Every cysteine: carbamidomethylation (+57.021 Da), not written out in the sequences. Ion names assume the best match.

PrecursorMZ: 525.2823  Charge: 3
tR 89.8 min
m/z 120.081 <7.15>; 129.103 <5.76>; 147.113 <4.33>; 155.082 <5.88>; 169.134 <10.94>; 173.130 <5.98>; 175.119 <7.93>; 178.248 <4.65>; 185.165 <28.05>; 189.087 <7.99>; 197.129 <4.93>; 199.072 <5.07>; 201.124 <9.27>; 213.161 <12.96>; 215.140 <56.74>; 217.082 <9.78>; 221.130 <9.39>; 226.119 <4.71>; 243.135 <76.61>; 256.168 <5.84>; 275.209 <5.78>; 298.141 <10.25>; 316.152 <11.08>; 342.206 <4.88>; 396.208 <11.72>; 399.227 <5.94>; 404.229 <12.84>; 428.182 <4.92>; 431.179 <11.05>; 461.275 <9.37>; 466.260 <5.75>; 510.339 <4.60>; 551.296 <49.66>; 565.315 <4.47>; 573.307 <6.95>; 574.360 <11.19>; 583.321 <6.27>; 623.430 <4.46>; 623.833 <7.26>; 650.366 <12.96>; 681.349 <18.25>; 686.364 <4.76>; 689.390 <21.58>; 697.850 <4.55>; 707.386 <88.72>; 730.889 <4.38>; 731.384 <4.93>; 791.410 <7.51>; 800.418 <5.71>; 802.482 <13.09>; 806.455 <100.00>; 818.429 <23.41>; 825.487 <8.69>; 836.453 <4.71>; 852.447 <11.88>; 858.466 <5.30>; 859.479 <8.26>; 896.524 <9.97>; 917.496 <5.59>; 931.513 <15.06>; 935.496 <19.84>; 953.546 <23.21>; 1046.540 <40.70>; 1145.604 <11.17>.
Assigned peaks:
* 129.103 = y1-H2O+
* 147.113 = y1+
* 185.165 = a2+
* 213.161 = b2+
* 275.209 = y2+
* 298.141 = internal-VDT-H2O
* 316.152 = internal-VDT
* 431.179 = internal-DTVD
* 461.275 = y4+
* 466.260 = y8++
* 573.307 = y10++
* 574.360 = y5+
* 623.833 = y11++
* 681.349 = y12++
* 689.390 = y6+
* 800.418 = y7-H2O+
* 818.429 = y7+
* 931.513 = y8+
* 1046.540 = y9+
* 1145.604 = y10+
Putative peptide: IVDTVDIEDIGEKK
How sure: 0.99
PTMs: none; Molecular formula: C68H116N16O26; Monoisotopic mass: 1572.8247 Da; Backbone bonds with an ion: 11 of 13; Neutral mass: 1572.825 Da; Order not shown by the fragments: I1-V2, G11-E12
Another precursor seems to contribute: LEVGVFTQR, charge 2, m/z 524.79; its peaks: y1+ 175.119, b2+ 243.135, b3+ 342.206, b4+ 399.227, y3+ 404.229, y4+ 551.296, y5+ 650.366, y6+ 707.386, y7+ 806.455, y8+ 935.496

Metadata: Sample origin: Caenorhabditis elegans. Conditions of this sample: material: whole body; genotype: wild type; treatment: Escherichia coli OP50 (control); time: 12 h post L4 (young adult); medium: peptone-free medium plates. The peptides come from proteins digested with trypsin. Instrument used: Orbitrap Fusion Lumos. Fragmentation used: HCD.